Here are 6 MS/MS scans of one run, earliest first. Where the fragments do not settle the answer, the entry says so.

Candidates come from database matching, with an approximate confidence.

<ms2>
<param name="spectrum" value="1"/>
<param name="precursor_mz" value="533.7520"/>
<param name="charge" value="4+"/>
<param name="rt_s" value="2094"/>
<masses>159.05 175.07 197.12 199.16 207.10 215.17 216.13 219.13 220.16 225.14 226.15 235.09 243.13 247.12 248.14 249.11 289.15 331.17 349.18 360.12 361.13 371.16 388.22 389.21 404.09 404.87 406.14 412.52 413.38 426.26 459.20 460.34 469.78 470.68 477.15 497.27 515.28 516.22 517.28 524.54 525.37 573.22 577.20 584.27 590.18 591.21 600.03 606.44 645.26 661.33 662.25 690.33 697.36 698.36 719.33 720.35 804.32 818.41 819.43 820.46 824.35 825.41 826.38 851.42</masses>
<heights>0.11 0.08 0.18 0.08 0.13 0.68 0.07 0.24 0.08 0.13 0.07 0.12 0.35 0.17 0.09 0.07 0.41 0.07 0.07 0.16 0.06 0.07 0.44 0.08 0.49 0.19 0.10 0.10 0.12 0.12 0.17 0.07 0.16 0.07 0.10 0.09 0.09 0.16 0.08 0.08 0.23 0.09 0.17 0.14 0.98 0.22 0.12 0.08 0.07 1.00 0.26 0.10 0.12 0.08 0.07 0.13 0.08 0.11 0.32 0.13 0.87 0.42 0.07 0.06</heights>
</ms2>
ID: KM[Oxidation]EGDLNEMEIQLSHANR at M+1 (likely, 75%) or KM[Oxidation]EGDLN[Deamidated]EMEIQLSHANR (unlikely, 10%) or something unlisted (unlikely, 15%)
The extra dalton could be deamidation or an isotope peak.
Assigned peaks under the best match:
| m/z | ion |
|---|---|
| 175.07 | y(1) |
| 289.15 | y(2) |
| 349.18 | y(6)++ |
| 360.12 | y(3) |
| 413.38 | y(7)++ |
| 469.78 | y(8)++ |
| 497.27 | y(4) |
| 525.37 | y(9)-H2O++ |
| 577.20 | b(5) |
| 584.27 | y(5) |
| 600.03 | y(10)++ |
| 690.33 | b(6) |
| 697.36 | y(6) |
| 804.32 | b(7) |
| 825.41 | y(7) |

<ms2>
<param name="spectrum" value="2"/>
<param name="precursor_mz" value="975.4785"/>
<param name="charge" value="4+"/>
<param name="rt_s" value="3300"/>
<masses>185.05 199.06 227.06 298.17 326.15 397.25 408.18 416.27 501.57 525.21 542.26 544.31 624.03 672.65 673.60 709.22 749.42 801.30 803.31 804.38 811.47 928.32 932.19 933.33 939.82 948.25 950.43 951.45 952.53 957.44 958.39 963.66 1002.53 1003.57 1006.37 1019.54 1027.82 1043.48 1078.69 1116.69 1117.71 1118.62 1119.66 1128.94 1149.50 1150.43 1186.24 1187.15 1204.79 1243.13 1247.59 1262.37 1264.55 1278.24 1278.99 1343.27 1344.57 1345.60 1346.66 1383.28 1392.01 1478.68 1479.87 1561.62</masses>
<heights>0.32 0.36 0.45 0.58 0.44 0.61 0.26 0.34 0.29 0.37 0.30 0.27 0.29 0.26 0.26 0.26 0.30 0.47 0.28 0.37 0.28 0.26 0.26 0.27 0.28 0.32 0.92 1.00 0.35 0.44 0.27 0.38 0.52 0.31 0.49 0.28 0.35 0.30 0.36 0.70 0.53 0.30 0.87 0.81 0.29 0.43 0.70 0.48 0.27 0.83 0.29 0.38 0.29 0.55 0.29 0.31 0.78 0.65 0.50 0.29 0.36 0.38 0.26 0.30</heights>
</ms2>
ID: DPIAKPSPPVNPEAIDTTC[Carbamidomethyl]N[Deamidated]SVDLTWQPPRHDGGSK at M+1 (likely, 65%) or DPIAKPSPPVNPEAIDTTC[Carbamidomethyl]NSVDLTWQPPRHDGGSK at M+2 (unlikely, 20%) or something unlisted (unlikely, 15%)
The extra dalton could be deamidation or an isotope peak.
Organism: Homo sapiens
Assigned peaks under the best match:
| m/z | ion |
|---|---|
| 185.05 | a(2) |
| 298.17 | a(3) |
| 326.15 | b(3) |
| 397.25 | b(4) |
| 501.57 | b(10)++ |
| 525.21 | b(5) |
| 709.22 | b(7) |
| 928.32 | y(25)+++ |
| 950.43 | y(9) |
| 1002.53 | b(10) or b(19)++ |
| 1027.82 | y(18)++ |
| 1078.69 | y(19)++ |
| 1116.69 | b(11) |
| 1117.71 | b(11) iso1 |
| 1128.94 | y(20)++ |
| 1243.13 | y(22)++ |
| 1247.59 | y(11)-NH3 |
| 1264.55 | y(11) |
| 1278.99 | y(23)++ |
| 1343.27 | y(24)++ |
| 1392.01 | y(25)++ |
| 1478.68 | y(13) |
| 1479.87 | y(13) iso1 |

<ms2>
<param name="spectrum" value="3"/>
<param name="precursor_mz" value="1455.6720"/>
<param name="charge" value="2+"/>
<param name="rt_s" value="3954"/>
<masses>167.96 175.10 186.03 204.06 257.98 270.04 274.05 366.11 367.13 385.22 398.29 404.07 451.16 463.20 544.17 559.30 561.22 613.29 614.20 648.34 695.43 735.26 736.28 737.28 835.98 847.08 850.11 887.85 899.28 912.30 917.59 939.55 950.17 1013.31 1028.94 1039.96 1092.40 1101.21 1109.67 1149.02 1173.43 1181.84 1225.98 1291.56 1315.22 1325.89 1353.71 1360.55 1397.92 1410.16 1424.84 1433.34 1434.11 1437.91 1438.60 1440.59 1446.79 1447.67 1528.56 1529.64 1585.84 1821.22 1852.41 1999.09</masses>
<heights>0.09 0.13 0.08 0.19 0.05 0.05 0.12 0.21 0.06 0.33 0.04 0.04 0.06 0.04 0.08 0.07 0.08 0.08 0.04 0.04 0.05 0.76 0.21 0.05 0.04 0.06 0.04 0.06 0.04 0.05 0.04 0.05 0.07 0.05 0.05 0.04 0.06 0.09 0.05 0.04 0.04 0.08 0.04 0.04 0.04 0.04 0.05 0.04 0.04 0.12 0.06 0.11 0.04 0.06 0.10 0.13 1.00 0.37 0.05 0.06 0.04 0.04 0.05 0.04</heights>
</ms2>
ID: RLDLTYSFLGSQGIGQC[Carbamidomethyl]YDSSPC[Carbamidomethyl]ER at M+1 (confident, 98%)
Chemical formula: C123H189N35O43S2; Organism: Homo sapiens
Assigned peaks:
| m/z | ion |
|---|---|
| 175.10 | y(1) |
| 270.04 | b(2) |
| 385.22 | b(3) |
| 544.17 | y(4)-NH3 |
| 561.22 | y(4) |
| 648.34 | y(5) |
| 735.26 | y(6) |
| 1013.31 | y(8) |
| 1109.67 | b(9) |
| 1173.43 | y(9) |
| 1353.71 | a(12) |
| 1438.60 | b(13) |
| 1528.56 | y(13) |
| 1529.64 | y(13) iso1 |

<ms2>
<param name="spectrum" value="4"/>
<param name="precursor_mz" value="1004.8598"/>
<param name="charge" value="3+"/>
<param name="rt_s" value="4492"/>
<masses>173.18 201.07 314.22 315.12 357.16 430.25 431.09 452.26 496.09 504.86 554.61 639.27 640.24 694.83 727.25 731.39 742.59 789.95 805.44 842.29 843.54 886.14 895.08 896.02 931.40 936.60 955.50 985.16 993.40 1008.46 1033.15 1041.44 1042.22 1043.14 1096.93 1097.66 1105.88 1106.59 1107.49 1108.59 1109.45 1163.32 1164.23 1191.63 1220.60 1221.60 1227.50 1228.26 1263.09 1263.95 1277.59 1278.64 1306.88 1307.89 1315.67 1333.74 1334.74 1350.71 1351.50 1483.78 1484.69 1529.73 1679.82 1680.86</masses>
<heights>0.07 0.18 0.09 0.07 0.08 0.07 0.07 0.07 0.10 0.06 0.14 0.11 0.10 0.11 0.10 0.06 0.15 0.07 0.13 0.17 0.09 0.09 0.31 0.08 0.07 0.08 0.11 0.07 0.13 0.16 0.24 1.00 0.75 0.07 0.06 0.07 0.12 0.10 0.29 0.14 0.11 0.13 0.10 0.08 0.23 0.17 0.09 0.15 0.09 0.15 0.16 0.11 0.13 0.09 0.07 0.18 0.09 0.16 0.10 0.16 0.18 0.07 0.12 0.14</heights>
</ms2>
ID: SLLSSAENEPPVPLVSNWRPPQPINN[Deamidated]R (possible, 40%) or SLLSSAENEPPVPLVSNWRPPQ[Deamidated]PINNR (unlikely, 25%) or SLLSSAENEPPVPLVSNWRPPQPIN[Deamidated]NR (unlikely, 15%) or SLLSSAENEPPVPLVSN[Deamidated]WRPPQPINNR (unlikely, 10%)
The doubt is over which residue is modified.
Organism: Homo sapiens
Assigned peaks under the best match:
| m/z | ion |
|---|---|
| 173.18 | a(2) |
| 201.07 | b(2) |
| 314.22 | b(3) |
| 694.83 | y(18)+++ |
| 742.59 | y(6) |
| 789.95 | y(13)++ |
| 886.14 | y(15)-H2O++ |
| 895.08 | y(15)++ |
| 931.40 | b(9) |
| 936.60 | y(8) |
| 993.40 | y(17)++ |
| 1041.44 | y(18)++ |
| 1096.93 | y(19)-H2O++ |
| 1107.49 | b(11)-H2O |
| 1108.59 | b(11)-H2O iso1 |
| 1163.32 | y(20)++ |
| 1227.50 | y(21)++ |
| 1263.09 | y(22)++ |
| 1306.88 | y(23)++ |

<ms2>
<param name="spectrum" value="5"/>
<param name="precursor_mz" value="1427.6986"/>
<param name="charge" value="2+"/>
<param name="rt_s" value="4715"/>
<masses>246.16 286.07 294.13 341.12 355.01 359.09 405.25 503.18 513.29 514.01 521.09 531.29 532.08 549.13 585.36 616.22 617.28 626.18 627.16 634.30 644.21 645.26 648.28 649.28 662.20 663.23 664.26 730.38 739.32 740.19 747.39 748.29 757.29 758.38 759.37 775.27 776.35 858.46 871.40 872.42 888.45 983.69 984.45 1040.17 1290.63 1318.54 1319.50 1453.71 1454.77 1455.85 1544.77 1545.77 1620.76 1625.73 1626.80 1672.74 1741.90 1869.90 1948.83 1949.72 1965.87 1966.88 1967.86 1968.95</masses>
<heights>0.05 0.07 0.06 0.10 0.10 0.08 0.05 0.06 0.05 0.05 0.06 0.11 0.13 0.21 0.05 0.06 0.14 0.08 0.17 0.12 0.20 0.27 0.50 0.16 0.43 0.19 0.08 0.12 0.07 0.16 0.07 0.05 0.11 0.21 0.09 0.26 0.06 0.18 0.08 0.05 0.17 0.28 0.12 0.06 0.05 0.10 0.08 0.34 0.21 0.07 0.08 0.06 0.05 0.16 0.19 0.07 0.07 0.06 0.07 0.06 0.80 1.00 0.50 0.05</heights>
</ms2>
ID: SSEMNILIPQDGDYREFPIPEQFK at M+1 (probable, 90%)
Chemical formula: C128H193N31O41S; Organism: Homo sapiens
Assigned peaks:
| m/z | ion |
|---|---|
| 286.07 | b(3)-H2O |
| 294.13 | y(2) |
| 405.25 | y(3)-NH3 |
| 521.09 | a(5) |
| 532.08 | b(5)-NH3 |
| 549.13 | b(5) |
| 634.30 | a(6) |
| 644.21 | b(6)-H2O |
| 645.26 | b(6)-NH3 |
| 648.28 | y(5) |
| 649.28 | y(5) iso1 |
| 662.20 | b(6) |
| 663.23 | b(6) iso1 |
| 747.39 | a(7) |
| 757.29 | b(7)-H2O |
| 758.38 | b(7)-NH3 |
| 759.37 | b(7)-NH3 iso1 |
| 775.27 | b(7) |
| 776.35 | b(7) iso1 |
| 858.46 | y(7) |
| 871.40 | b(8)-NH3 |
| 872.42 | b(8)-NH3 iso1 |
| 888.45 | b(8) |
| 983.69 | y(16)++ |
| 1040.17 | y(17)++ |
| 1290.63 | y(10) |
| 1453.71 | y(11) |
| 1454.77 | y(11) iso1 |
| 1625.73 | y(13) |
| 1626.80 | y(13) iso1 |
| 1948.83 | y(16)-NH3 |
| 1949.72 | y(16)-NH3 iso1 |
| 1965.87 | y(16) |
| 1966.88 | y(16) iso1 |

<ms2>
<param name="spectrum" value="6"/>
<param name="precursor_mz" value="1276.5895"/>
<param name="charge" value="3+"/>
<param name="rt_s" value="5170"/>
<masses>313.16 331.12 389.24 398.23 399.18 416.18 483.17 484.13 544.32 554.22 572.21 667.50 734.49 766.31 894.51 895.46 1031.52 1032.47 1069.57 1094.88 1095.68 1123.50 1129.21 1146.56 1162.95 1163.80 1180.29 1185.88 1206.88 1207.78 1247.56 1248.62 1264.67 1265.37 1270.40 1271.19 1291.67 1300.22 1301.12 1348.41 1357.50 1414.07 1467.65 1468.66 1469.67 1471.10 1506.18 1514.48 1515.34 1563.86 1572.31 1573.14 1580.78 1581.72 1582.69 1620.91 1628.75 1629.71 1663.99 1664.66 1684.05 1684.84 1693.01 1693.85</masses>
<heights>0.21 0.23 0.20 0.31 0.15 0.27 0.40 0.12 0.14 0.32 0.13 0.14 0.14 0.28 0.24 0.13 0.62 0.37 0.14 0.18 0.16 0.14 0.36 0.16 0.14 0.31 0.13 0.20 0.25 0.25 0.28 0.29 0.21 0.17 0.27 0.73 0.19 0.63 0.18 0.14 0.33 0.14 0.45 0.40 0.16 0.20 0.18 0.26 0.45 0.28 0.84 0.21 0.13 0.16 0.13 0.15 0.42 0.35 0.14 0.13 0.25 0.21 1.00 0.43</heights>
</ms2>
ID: EGSGIGAIDSNLDWSHN[Deamidated]FTNMLGYTDHQFTELTR (possible, 45%) or EGSGIGAIDSNLDWSHNFTN[Deamidated]MLGYTDHQFTELTR (unlikely, 30%) or something unlisted (unlikely, 25%)
The doubt is over which residue is modified.
Assigned peaks under the best match:
| m/z | ion |
|---|---|
| 313.16 | b(4)-H2O |
| 331.12 | b(4) |
| 389.24 | y(3) |
| 416.18 | a(5) |
| 483.17 | b(6)-H2O |
| 484.13 | b(6)-H2O iso1 |
| 544.32 | a(7) |
| 554.22 | b(7)-H2O |
| 572.21 | b(7) |
| 734.49 | y(12)++ |
| 766.31 | y(6) |
| 894.51 | y(7) |
| 895.46 | y(7) iso1 |
| 1031.52 | y(8) |
| 1032.47 | y(8) iso1 |
| 1094.88 | y(18)++ |
| 1129.21 | y(29)+++ |
| 1146.56 | y(9) |
| 1163.80 | y(19)++ |
| 1185.88 | y(31)+++ |
| 1206.88 | y(20)++ |
| 1247.56 | y(10) |
| 1300.22 | y(21)++ |
| 1357.50 | y(22)++ |
| 1414.07 | y(23)++ |
| 1467.65 | y(12) |
| 1468.66 | y(12) iso1 |
| 1471.10 | y(24)++ |
| 1514.48 | y(25)++ |
| 1572.31 | y(26)++ |
| 1580.78 | y(13) |
| 1581.72 | y(13) iso1 |
| 1628.75 | y(27)++ |
| 1664.66 | y(28)++ |
| 1693.01 | y(29)++ |

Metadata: The sample was obtained from Homo sapiens. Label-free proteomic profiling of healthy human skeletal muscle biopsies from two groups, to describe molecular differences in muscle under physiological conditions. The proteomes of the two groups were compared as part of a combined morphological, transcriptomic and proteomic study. Recorded for this sample: material: skeletal muscle biopsy; clinical group: healthy (no neuromuscular disorder); extract: whole tissue protein lysate, tryptic digest. Digestion was done with trypsin. Precursors were fragmented using HCD; instrument: Orbitrap Fusion Lumos. The fragment scans are low resolution (about ±0.5 m/z).